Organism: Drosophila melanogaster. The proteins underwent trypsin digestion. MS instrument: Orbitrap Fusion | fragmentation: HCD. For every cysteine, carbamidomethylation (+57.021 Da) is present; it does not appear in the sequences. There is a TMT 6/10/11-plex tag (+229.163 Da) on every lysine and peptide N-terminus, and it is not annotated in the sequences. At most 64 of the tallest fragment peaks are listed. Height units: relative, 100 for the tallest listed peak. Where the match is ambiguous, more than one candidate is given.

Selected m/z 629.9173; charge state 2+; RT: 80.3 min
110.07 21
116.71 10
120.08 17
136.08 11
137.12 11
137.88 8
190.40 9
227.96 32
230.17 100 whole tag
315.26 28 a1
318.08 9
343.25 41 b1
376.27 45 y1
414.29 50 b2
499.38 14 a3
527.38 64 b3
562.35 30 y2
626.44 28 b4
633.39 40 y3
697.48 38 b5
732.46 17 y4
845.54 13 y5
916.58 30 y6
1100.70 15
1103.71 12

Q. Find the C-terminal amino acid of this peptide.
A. K (lysine).

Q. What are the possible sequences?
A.
1) LALVAWK: 0.99

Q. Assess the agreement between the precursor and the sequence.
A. Taking 629.9180 as the calculated m/z, the error equals -1.1 ppm.

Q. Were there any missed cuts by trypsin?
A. None present.